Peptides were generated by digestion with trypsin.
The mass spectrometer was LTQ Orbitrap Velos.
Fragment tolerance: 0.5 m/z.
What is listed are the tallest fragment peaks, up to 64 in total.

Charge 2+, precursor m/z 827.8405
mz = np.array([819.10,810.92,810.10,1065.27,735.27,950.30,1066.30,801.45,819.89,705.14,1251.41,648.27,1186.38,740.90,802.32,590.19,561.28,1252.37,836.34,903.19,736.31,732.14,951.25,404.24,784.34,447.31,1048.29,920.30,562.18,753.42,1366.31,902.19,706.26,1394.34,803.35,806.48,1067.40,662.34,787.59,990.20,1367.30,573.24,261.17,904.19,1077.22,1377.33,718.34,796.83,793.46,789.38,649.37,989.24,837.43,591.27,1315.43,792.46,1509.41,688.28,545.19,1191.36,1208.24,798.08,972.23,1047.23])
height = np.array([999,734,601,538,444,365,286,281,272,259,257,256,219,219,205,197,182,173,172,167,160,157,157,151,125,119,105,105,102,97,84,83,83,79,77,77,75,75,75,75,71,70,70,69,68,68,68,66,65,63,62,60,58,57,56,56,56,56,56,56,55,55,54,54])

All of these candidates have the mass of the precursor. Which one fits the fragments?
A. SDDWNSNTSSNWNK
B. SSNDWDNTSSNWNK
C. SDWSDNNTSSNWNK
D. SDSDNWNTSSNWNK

B = SSNDWDNTSSNWNK.

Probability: 99%
Fragment ions:
- 404.24: b4
- 447.31: y3
- 561.28: y4
- 573.24: b5-NH3
- 590.19: b5
- 591.27: b5 isotope
- 648.27: y5
- 649.37: y5 isotope
- 688.28: b6-NH3
- 705.14: b6
- 706.26: b6 isotope
- 718.34: y6-NH3
- 735.27: y6
- 736.31: y6 isotope
- 740.90: y12²⁺
- 784.34: y13²⁺
- 836.34: y7
- 837.43: y7 isotope
- 902.19: b8-H2O
- 903.19: b8-NH3
- 904.19: b8-NH3 isotope
- 920.30: b8
- 950.30: y8
- 951.25: y8 isotope
- 989.24: b9-H2O
- 990.20: b9-NH3
- 1047.23: y9-H2O
- 1048.29: y9-NH3
- 1065.27: y9
- 1066.30: y9 isotope
- 1077.22: b10-NH3
- 1191.36: b11-NH3
- 1208.24: b11
- 1251.41: y10
- 1252.37: y10 isotope
- 1366.31: y11
- 1367.30: y11 isotope
- 1377.33: b12-NH3
- 1394.34: b12